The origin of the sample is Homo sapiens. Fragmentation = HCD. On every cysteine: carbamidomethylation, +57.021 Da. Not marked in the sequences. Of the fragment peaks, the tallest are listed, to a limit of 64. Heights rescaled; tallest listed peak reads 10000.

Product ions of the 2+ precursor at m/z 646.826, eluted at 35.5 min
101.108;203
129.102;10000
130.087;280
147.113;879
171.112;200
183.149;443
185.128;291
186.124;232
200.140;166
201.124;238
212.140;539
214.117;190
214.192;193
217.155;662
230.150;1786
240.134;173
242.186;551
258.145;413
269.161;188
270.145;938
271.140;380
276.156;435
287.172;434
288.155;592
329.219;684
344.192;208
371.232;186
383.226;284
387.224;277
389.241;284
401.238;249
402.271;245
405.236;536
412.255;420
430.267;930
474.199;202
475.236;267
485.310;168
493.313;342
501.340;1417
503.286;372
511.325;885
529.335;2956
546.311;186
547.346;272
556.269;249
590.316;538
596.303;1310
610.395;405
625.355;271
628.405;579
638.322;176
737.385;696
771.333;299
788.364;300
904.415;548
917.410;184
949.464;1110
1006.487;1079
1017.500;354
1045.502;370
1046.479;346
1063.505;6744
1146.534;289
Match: TKGGPDFSNLEK [99%]
PTMs: none
Chemical formula: C56H89N15O20
Monoisotopic mass: 1291.6408 Da
Bond coverage: 10 of 11
Source protein: NudC domain-containing protein 2 (NUDCD2, Q8WVJ2)
Location: 146-157
Observed mass: 1291.637 Da
Stretches of unproven order: P5-D6
Explained peaks: 129.102: y1-H2O+; 1063.505: y10+; 230.150: b2+; 596.303: y11++; 949.464: y8+; 1006.487: y9+; 270.145: b3-NH3+; 147.113: y1+; 737.385: y6+; 904.415: b9+; 212.140: b2-H2O+; 590.316: y5+; 276.156: y2+; 287.172: b3+; 258.145: y2-H2O+; 503.286: y4+; 1045.502: y10-H2O+; 1017.500: b10+; 1046.479: y10-NH3+; 1146.534: b11+; 389.241: y3+; 130.087: y1-NH3+; 475.236: y8++; 556.269: b6+; 186.124: int(KG); 344.192: b4+; 101.108: imm. K; 269.161: b3-H2O+; 371.232: y3-H2O+; 638.322: parent-NH3++